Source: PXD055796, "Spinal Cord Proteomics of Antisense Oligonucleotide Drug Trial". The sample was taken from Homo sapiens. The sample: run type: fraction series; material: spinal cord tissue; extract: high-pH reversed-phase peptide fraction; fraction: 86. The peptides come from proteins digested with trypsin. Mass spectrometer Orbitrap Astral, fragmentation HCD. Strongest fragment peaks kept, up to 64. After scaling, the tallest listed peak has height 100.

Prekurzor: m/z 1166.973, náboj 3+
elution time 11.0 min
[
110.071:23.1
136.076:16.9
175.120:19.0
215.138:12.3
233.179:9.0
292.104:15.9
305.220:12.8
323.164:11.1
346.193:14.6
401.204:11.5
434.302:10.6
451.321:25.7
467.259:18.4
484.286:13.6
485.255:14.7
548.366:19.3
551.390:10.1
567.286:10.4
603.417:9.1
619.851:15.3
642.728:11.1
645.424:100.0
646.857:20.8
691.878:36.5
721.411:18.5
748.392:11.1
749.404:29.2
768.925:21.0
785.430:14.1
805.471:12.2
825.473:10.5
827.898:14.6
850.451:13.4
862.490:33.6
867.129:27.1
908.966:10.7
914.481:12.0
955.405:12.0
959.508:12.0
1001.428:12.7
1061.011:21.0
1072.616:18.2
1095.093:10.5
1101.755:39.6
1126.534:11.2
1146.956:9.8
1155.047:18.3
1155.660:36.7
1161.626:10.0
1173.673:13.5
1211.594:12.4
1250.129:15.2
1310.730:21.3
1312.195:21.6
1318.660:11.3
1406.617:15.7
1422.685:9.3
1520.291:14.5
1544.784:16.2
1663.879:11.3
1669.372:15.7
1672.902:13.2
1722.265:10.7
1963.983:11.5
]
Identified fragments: 451.321 is y1+ +K(+304.21); 548.366 is y2+ +P; 645.424 is y3+ +P; 1095.093 is y13++; 749.404 is b4+; 862.490 is b5+ +L; 1072.616 is b7+ +PL; 1173.673 is b8+ +T; 1310.730 is b9+ +H; 768.925 is b11++ +PE; 850.451 is b12++ +Y; 1061.011 is b15++ +YEE; 1126.534 is b16++ +M; 1155.047 is b17++ +G; 1211.594 is b18++ +I; 434.302 is y1-NH3+; 1155.660 is b8-H2O+; 646.857 is b9-H2O++; 215.138 is internal LT; 603.417 is internal GIK(+304.21); 110.071 is H immonium; 136.076 is Y immonium
Candidate peptides:
1. (+304.21)-ESVELPLTHPEYYEEMGIK(+304.21)PPK(+304.21) | almost certain
Molecular formula: C142[13C]21H255N29[15N]6O46S
Share of listed intensity explained: 45%
Backbone bonds with an ion: 14 of 21
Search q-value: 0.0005
Protein: 26S proteasome regulatory subunit 4 (PSMC1, P62191)
Location: 199-220
Precursor neutral mass: 3497.897 Da